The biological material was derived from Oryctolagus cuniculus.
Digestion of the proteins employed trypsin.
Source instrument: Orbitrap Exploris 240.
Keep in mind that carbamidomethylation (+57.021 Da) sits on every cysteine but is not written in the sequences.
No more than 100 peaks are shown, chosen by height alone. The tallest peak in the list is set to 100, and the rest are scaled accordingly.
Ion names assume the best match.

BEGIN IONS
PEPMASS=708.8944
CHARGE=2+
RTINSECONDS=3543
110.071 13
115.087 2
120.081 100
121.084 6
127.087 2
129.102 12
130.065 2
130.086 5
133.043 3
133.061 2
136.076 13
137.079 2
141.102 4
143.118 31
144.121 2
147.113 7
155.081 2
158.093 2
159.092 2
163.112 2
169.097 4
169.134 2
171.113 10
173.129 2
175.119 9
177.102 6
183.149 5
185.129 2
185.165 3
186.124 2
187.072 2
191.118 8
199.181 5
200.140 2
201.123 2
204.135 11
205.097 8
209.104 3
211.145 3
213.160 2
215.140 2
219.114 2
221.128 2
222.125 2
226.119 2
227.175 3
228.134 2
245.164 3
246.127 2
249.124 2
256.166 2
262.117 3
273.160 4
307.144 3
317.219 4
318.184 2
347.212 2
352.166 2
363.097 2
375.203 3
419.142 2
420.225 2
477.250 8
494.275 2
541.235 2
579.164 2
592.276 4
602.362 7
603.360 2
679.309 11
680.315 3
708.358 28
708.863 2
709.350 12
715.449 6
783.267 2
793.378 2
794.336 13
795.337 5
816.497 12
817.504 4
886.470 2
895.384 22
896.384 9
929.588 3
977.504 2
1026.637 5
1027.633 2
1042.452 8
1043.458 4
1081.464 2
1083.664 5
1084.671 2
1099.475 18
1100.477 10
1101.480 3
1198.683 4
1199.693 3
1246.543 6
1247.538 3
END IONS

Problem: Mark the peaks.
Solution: 120.08 [imm. F], 121.08 [imm. F+i], 158.09 [y_1-NH3], 175.12 [y_1], 191.12 [a_2], 219.11 [b_2], 602.36 [y_5], 603.36 [y_5+i], 715.45 [y_6], 816.50 [y_7], 817.50 [y_7+i], 929.59 [y_8], 1026.64 [y_9], 1027.63 [y_9+i], 1083.66 [y_10], 1084.67 [y_10+i], 1198.68 [y_11], 1199.69 [y_11+i]

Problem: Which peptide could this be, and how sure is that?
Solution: AFDGPITITIVNR (prob. 99%)
Apparently also in the isolation window: GIFGFTDSDCIGK, 2+, precursor 708.82. Ions: 147.11 [y_1], 171.11 [b_2], 204.14 [y_2], 317.22 [y_3], 318.18 [b_3], 375.20 [b_4], 477.25 [y_4], 592.28 [y_5], 679.31 [y_6], 794.34 [y_7], 895.38 [y_8], 1042.45 [y_9], 1099.48 [y_10], 1246.54 [y_11]